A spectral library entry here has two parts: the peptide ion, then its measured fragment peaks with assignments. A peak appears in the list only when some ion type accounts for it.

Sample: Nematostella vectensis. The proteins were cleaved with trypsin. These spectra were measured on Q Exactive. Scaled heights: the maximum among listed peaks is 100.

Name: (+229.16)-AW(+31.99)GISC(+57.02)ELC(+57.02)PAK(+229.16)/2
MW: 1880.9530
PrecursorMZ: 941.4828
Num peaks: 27
133.043 5 imm(C(cam))
230.169 100 tag ion
273.211 16 a1
301.206 34 b1
376.274 40 y1
501.265 7 b2-H2O
519.275 31 b2
544.363 61 y3
576.296 18 b3
661.385 10 a4
689.379 15 b4
704.394 24 y4
776.411 8 b5
817.477 8 y5
908.443 3 a6
932.477 13 p-H2O^2+
936.440 4 b6
946.521 8 y6
1037.488 7 a7
1065.482 19 b7
1106.551 5 y7
1178.562 15 b8
1193.582 18 y8
1310.597 8 a9
1338.597 12 b9
1363.686 20 y10
1581.758 6 y11
Assignment confidence: strong, 90%

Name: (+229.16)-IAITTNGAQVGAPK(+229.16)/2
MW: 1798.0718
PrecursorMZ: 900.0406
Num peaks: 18
228.134 8 internal-VGA
230.170 94 tag ion
315.258 22 a1
343.253 37 b1
376.275 21 y1
386.296 6 a2
414.290 43 b2
473.327 100 y2
527.374 27 b3
544.365 12 y3
601.386 28 y4
628.419 17 b4
700.455 13 y5
729.470 6 b5
843.511 5 b6
971.569 9 b8
1099.625 9 b9
1255.712 9 b11
Assignment confidence: very strong, 99%

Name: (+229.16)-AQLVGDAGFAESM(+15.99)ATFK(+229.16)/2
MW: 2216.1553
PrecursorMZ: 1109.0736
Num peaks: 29
120.080 10 imm(F)
230.169 100 tag ion
244.092 7 internal-GDA
273.211 16 a1
301.113 11 internal-GDAG
301.206 28 b1
376.274 37 y1
401.269 8 a2
429.264 47 b2
514.353 19 a3
523.342 26 y2
542.348 53 b3
613.423 10 a4
624.390 18 y3
641.416 31 b4
695.426 10 y4
698.435 10 b5
778.463 8 y5-CH4SO
813.464 44 b6
865.494 15 y6-CH4SO
884.499 9 b7
941.527 10 b8
1065.578 8 y8-CH4SO
1077.081 24 p-CH4SO^2+
1088.594 11 b9
1159.623 8 b10
1270.670 11 b11-H2O
1340.698 15 y11-CH4SO
1512.756 12 y13-CH4SO
Assignment confidence: strong, 90%